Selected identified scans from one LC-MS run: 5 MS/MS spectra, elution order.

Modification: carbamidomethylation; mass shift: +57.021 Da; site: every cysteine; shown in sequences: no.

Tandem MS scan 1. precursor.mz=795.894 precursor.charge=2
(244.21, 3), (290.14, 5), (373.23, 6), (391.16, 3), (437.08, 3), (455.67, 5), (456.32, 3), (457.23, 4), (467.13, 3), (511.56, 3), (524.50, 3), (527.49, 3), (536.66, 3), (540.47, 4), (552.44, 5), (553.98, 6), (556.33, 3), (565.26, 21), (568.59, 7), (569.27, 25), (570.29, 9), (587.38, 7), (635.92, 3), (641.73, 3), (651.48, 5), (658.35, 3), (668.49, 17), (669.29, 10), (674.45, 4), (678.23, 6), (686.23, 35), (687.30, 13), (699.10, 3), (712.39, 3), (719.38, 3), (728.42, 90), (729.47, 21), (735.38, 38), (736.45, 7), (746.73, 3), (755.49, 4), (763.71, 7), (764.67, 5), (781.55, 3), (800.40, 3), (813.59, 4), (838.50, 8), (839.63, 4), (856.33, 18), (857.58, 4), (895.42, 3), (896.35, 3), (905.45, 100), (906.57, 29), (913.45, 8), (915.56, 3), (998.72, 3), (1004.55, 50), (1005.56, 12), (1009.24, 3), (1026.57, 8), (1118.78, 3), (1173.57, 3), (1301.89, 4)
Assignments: b2 (244.21), y2 (290.14), b3 (373.23), b4-H2O (456.32), b4-NH3 (457.23), y4 (565.26), b5-H2O (569.27), b5 (587.38), a6 (658.35), b6-H2O (668.49), y12++ (674.45), y5 (678.23), b6 (686.23), b6 iso1 (687.30), y6 (735.38), y6 iso1 (736.45), b7-H2O (781.55), b8-H2O (838.50), b8-H2O iso1 (839.63), b8 (856.33), b9-H2O (895.42), y8 (905.45), y8 iso1 (906.57), b9 (913.45), y9 (1004.55), y9 iso1 (1005.56), b10 (1026.57), b11 (1173.57)
Possible peptides:
1) DQETLVIGGIM[Oxidation]QDR (high)
Mods: oxidation on M11
Formula: C65H111N19O25S
Protein match: General secretion pathway protein D (gspD, Q1D9E0)
Position in protein: 653-666
Residues the ladder does not order: D1-Q2, T4-L5, I7-G8, D13-R14

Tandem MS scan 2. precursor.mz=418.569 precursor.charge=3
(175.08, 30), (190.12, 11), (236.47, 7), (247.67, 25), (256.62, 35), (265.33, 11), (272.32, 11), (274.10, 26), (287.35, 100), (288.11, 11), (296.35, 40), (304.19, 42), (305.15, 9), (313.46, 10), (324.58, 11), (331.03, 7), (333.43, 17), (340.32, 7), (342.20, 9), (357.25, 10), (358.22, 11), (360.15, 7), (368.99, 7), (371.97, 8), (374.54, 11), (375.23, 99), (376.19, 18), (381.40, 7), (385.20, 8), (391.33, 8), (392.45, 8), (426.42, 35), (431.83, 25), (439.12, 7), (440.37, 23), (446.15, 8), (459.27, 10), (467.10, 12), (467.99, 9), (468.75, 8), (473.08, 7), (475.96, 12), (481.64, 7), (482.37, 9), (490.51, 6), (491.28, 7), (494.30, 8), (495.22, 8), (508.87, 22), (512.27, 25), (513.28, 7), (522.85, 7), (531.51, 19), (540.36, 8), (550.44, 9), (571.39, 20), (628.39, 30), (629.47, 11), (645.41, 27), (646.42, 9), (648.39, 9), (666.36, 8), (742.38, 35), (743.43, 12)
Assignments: y1 (175.08), y4++ (256.62), y2 (274.10), b2 (304.19), y6++ (342.20), y3-H2O (357.25), y3-NH3 (358.22), y3 (375.23), y3 iso1 (376.19), b3-H2O (385.20), y8++ (426.42), b8++ (440.37), y9++ (475.96), y4-H2O (494.30), y4 (512.27), y4 iso1 (513.28), b10++ (540.36), b5 (571.39), b6 (628.39), b6 iso1 (629.47), y6-NH3 (666.36), b7 (742.38), b7 iso1 (743.43)
Possible peptides:
1) FRVPAGNHTVR (high)
Mods: none
Formula: C55H88N20O14
Protein match: Lipoprotein (MXAN_5683, Q1D0K2)
Position in protein: 381-391
Residues the ladder does not order: F1-R2, P4-A5

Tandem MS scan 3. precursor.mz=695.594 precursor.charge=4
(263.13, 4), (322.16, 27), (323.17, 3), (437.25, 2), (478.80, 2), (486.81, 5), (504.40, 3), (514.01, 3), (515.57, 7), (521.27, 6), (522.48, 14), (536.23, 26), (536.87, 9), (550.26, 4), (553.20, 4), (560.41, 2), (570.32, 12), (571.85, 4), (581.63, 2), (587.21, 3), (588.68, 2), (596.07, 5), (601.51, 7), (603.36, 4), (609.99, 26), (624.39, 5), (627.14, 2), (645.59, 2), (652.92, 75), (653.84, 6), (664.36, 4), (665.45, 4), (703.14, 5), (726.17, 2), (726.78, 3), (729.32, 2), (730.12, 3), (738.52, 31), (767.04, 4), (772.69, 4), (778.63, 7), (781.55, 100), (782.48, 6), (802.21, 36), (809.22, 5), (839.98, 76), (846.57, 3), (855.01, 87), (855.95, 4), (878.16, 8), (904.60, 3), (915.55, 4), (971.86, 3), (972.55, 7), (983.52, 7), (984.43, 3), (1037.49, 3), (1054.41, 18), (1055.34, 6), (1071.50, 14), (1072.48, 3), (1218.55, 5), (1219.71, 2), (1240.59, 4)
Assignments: b2 (263.13), y2 (322.16), y3 (437.25), b10++ (536.23), y4 (550.26), y14+++ (570.32), b5 (603.36), b11++ (609.99), y11++ (652.92), y5 (664.36), b13++ (738.52), b14++ (767.04), y13++ (781.55), y21+++ or b15++ (802.21), y22+++ (839.98), y14++ (855.01), y23+++ (878.16), y15++ (904.60), y7 (915.55), b9 (972.55), b10-NH3 (1054.41), b10-NH3 iso1 (1055.34), b10 (1071.50), b10 iso1 (1072.48), b11 (1218.55), b11 iso1 (1219.71)
Possible peptides:
1) FDIARPTGNVFWAGANFNHNIDFR (high)
Mods: none
Formula: C128H179N37O34
Protein match: Alginate export domain-containing protein (MXAN_0219, Q1DFS2)
Position in protein: 369-392
Residues the ladder does not order: I3-R5, P6-N9, W12-A13, A15-F17, N18-H19, F23-R24

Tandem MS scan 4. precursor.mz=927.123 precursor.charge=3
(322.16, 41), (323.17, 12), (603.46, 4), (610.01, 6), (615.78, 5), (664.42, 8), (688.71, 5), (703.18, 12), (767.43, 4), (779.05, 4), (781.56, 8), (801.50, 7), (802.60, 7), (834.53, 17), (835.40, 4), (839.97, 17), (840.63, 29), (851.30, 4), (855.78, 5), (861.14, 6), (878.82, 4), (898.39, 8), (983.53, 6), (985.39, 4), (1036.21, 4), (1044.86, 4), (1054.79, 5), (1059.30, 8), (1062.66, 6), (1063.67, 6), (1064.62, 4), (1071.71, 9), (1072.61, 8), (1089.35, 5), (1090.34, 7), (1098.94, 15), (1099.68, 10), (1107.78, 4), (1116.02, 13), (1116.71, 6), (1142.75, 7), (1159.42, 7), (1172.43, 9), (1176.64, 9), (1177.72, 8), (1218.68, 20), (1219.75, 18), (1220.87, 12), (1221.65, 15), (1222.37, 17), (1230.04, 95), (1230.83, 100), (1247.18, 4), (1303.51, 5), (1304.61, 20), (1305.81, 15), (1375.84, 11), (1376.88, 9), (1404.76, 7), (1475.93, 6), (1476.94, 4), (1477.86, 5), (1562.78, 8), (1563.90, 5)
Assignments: y2 (322.16), b5 (603.46), b11++ (610.01), y5 (664.42), b12++ (703.18), y13++ (781.56), y22+++ (839.97), b8-H2O (840.63), y7-NH3 (898.39), y8 (1062.66), b10 (1071.71), b10 iso1 (1072.61), y19++ (1089.35), b20++ (1116.02), b21++ (1172.43), y9 (1176.64), y9 iso1 (1177.72), b11 (1218.68), b11 iso1 (1219.75), b22++ (1230.04), b23++ (1303.51), y11 (1304.61), y12 (1375.84), y12 iso1 (1376.88), b12 (1404.76), b13 (1475.93), b13 iso1 (1476.94)
Possible peptides:
1) FDIARPTGNVFWAGANFNHNIDFR (high)
Mods: none
Formula: C128H179N37O34
Protein match: Alginate export domain-containing protein (MXAN_0219, Q1DFS2)
Position in protein: 369-392
Residues the ladder does not order: F1-D2, I3-R5, P6-V10, G14-A15, F17-H19

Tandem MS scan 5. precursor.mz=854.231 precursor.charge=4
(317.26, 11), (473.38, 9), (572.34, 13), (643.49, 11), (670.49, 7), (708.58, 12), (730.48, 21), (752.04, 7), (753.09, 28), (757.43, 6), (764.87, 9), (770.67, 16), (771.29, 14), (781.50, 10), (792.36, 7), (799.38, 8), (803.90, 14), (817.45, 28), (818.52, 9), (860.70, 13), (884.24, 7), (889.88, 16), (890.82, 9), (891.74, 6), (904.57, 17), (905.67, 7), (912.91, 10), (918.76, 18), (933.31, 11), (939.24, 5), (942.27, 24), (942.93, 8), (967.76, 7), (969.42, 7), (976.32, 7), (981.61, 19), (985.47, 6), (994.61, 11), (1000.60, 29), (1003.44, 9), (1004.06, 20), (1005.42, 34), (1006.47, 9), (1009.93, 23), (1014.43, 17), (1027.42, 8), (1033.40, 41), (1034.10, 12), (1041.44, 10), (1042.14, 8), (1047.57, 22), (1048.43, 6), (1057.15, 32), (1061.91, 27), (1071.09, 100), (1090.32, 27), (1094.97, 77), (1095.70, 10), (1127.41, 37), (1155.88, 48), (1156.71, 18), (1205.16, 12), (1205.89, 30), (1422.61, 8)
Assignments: y3 (317.26), y5 (473.38), y6 (572.34), y7 (643.49), y8 (730.48), b22+++ (752.04), a8 (757.43), b15++ (792.36), y9-H2O (799.38), b24+++ (803.90), y9 (817.45), y9 iso1 (818.52), y10 (904.57), y10 iso1 (905.67), b31+++ (1000.60), y11 (1005.42), y11 iso1 (1006.47), b20++ (1014.43), b32+++ (1033.40), b33+++ (1057.15), b34+++ (1090.32), b11-H2O (1095.70), b22++ (1127.41), b23++ (1155.88), b24++ (1205.16)
Possible peptides:
1) VELLTAGTTARHGIYALTGTIIGVTSSSAVGVAVK (fairly high)
Mods: none
Formula: C151H257N41O48
Protein match: Lipoprotein (MXAN_6720, Q1CXN6)
Position in protein: 81-115
Residues the ladder does not order: V1-Y15, A16-T20

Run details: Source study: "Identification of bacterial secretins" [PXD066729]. Conditions of this sample: material: cell envelope. enzyme=trypsin. Setup: LTQ Orbitrap Elite, CID. The fragment scans are low resolution (about ±0.5 m/z).